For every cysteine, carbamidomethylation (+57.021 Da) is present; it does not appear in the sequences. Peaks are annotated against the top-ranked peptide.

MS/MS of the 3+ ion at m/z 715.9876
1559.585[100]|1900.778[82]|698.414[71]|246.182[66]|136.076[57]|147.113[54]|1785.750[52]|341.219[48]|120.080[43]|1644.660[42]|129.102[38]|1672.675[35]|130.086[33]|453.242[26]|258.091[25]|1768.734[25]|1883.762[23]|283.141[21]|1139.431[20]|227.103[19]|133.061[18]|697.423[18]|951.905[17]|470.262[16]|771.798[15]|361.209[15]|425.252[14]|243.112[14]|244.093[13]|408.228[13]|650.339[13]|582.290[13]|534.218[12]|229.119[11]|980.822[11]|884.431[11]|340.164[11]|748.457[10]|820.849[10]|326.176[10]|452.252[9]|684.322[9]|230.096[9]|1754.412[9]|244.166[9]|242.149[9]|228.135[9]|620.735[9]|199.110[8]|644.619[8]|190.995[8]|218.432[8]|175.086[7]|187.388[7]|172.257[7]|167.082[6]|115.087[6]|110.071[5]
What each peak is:
147.11 → y1 +K
246.18 → y2 +V
361.21 → y3 +D
244.09 → b2 +DQ
1139.43 → b9
1559.59 → b12 +YEQ
1672.68 → b13 +L
1785.75 → b14 +L
1900.78 → b15 +D
129.10 → y1-H2O
130.09 → y1-NH3
697.42 → y6-H2O
698.41 → y6-NH3
1768.73 → b14-NH3
1883.76 → b15-NH3
228.14 → internal LN
229.12 → internal LD
242.15 → internal QL
470.26 → internal QLLD
136.08 → imm Y
Likeliest peptide: DQMQQQLNDYEQLLDVK with a potassium ion in place of a proton (+37.956 Da) (unlocalised) - weak
Neutral mass: 2144.941 Da

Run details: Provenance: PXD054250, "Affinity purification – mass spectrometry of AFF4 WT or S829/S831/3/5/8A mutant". The sample derives from Homo sapiens. Sample details: strain: HEK293T; material: cells; treatment: insulin; dose: 100 nM; time: 30 min; extract: anti-FLAG immunoprecipitation. The protease used was trypsin. Source instrument: Orbitrap Fusion Lumos. The peak lists were processed by MaxQuant, which moves fragments of known charge to their 1+ m/z.